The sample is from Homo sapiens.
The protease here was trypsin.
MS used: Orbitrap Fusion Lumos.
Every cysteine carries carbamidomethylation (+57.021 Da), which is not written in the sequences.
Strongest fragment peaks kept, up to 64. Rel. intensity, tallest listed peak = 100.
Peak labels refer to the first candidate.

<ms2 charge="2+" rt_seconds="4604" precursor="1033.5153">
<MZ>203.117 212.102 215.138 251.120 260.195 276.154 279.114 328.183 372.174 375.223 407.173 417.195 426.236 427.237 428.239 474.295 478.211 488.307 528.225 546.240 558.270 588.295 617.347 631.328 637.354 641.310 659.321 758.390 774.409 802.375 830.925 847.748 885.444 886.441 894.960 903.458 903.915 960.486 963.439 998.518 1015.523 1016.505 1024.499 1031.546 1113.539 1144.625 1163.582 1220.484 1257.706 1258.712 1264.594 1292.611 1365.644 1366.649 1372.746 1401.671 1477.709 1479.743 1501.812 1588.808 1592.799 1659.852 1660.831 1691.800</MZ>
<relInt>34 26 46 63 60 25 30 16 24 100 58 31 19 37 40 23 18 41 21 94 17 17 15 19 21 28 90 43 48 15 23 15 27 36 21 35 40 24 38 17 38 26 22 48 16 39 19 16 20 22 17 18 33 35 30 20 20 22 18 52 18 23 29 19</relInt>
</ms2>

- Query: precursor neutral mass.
  Mass (neutral) 2065.016 Da, computed as (m/z − 1.00728) × 2.

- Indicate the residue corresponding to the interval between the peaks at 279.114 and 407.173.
  For a gap of 128.059, the match is glutamine (Q), with residue mass 128.059.

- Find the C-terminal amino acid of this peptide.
  K = lysine.

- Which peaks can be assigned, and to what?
  * 260.195 = y2
* 375.223 = y3
* 474.295 = y4
* 637.354 = y5
* 774.409 = y6
* 903.458 = y7
* 1031.546 = y8
* 1144.625 = y9
* 1257.706 = y10
* 1372.746 = y11
* 1501.812 = y12
* 1588.808 = y13
* 1659.852 = y14
* 279.114 = b2
* 407.173 = b3
* 478.211 = b4
* 1163.582 = b10
* 1292.611 = b11
* 1691.800 = b14
* 903.915 = b15++
* 885.444 = y7-H2O
* 886.441 = y7-NH3
* 251.120 = a2
* 1024.499 = parent-H2O++
* 328.183 = int(VDL)
* 1258.712 = y10 iso1

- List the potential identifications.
  FMQASEDLLKEHYVDLK 99%

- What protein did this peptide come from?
  Nucleoside diphosphate kinase A (NME1, P15531), residues 40 to 56; it is shared, with other genes numbering 1.

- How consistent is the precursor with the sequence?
  The theoretical value, m/z 1033.5168, yields a relative error of -1.4 ppm.

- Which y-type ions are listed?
  y2, y3, y4, y5, y6, y7, y8, y9, y10, y11, y12, y13 and y14.

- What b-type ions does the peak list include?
  b2, b3, b4, b10, b11, b14 and b15.